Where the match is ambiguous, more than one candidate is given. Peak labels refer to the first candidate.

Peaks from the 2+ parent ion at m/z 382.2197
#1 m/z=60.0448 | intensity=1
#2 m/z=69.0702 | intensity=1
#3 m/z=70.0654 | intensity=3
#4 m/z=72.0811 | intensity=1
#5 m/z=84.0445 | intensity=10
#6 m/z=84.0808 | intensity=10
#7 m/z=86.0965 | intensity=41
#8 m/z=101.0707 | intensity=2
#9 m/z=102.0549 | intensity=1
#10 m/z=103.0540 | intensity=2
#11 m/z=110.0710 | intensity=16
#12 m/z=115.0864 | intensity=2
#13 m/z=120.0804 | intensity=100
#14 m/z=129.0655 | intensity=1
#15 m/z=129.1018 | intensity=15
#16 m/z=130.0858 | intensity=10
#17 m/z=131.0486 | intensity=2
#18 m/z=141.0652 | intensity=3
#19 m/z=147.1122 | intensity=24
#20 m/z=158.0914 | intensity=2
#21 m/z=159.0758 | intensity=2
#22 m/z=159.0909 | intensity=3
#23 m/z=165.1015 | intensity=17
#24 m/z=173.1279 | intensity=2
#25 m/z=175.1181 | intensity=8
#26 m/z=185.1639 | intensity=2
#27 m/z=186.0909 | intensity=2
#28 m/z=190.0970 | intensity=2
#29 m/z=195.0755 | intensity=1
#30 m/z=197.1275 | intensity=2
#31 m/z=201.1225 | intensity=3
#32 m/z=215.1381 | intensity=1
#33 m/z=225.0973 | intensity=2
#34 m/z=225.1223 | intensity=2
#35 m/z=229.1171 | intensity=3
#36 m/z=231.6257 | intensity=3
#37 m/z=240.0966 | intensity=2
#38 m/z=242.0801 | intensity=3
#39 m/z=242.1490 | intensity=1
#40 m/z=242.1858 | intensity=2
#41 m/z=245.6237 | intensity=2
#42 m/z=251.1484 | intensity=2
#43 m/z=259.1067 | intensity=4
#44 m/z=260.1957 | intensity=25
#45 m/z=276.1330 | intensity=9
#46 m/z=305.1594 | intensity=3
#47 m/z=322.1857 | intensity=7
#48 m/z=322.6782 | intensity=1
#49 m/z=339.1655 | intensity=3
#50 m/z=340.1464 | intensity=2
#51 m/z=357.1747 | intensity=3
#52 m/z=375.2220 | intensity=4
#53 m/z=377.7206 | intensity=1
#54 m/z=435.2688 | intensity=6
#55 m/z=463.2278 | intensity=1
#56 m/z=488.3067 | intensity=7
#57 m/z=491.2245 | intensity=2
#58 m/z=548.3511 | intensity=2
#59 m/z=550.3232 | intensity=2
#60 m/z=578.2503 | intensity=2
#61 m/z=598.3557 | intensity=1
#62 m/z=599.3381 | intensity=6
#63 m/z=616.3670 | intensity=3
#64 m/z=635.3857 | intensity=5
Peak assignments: 120.0804 imm(F); 86.0965 imm(L/I); 260.1957 y2; 147.1122 y1; 129.1018 y1-18; 84.0808 imm(K-17); 130.0858 y1-17; 276.1330 b3; 488.3067 y4; 201.1225 DI-28 internal; 229.1171 DI internal; 242.1858 y2-18; 101.0707 a2; 129.0655 b2
Interpretation: AGFDILK
Probability: 0.85
Lower-ranked matches: another sequence or form - 0.15
Formula: C36H58N8O10 | Calculated mass: 762.4276 Da | Error: -3.6 ppm | Matched intensity: 61% | Bonds covered: 4 of 6 | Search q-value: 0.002 | Measured neutral mass: 762.425 Da

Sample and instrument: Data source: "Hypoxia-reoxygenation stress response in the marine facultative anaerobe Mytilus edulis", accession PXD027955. Sample organism: Mytilus edulis. Conditions of this sample: material: digestive gland mitochondria; extract: phosphoprotein enrichment; treatment: hypoxia-reoxygenation (10 min anoxia, 15 min reoxygenation). Peptides were produced with trypsin as the protease. Source instrument: Q Exactive.